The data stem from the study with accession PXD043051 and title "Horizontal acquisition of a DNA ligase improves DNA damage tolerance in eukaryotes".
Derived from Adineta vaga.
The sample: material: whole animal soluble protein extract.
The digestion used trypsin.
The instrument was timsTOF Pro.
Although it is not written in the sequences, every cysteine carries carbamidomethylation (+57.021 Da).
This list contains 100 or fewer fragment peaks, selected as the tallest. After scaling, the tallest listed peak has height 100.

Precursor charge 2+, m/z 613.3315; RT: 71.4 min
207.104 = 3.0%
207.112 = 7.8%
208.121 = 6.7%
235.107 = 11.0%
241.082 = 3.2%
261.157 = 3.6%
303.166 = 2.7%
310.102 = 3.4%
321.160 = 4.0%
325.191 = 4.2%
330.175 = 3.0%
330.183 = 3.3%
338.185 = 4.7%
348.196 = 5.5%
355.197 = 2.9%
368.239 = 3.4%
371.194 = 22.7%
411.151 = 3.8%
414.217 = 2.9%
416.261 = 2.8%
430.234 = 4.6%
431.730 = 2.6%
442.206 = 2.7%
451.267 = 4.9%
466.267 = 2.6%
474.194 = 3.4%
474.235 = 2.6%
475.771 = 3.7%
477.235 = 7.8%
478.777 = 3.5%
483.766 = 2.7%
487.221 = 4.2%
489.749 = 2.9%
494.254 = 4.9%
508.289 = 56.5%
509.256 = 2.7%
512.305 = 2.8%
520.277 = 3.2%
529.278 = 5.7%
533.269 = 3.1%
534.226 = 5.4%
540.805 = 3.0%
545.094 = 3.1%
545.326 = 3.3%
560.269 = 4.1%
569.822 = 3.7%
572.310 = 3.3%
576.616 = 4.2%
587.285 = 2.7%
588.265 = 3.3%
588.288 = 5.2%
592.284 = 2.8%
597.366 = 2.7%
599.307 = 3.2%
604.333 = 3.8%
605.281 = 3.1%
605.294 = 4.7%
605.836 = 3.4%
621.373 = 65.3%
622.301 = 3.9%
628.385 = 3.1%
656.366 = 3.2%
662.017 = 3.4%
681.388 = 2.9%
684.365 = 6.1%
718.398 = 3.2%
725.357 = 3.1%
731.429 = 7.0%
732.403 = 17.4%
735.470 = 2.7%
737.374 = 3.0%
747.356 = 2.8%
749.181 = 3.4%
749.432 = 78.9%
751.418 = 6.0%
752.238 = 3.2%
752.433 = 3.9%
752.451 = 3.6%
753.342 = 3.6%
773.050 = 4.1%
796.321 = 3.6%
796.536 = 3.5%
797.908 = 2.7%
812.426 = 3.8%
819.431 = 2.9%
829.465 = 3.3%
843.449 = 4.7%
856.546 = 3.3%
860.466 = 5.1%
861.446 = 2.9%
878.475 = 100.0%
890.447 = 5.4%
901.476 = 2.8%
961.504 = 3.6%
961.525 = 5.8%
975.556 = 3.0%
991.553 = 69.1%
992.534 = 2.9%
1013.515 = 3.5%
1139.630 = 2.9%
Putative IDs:
#1 SFLEQIGLYR (confidence 0.99)
Precursor error: -1.5 ppm
Explained intensity: 63%
Bond coverage: 8 of 9
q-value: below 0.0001
Stretches of unproven order: Y9-R10
Annotation:
338.185	y2 +YR
451.267	y3 +L
508.289	y4 +G
621.373	y5 +I
749.432	y6 +Q
878.475	y7 +E
991.553	y8 +L
569.822	y9++ +F
235.107	b2 +SF
348.196	b3 +L
477.235	b4 +E
605.294	b5 +Q
321.160	y2-NH3
732.403	y6-NH3
860.466	y7-H2O
861.446	y7-NH3
330.183	b3-H2O
587.285	b5-H2O
588.265	b5-NH3
207.112	a2
604.333	p-H2O++
371.194	int(LEQ)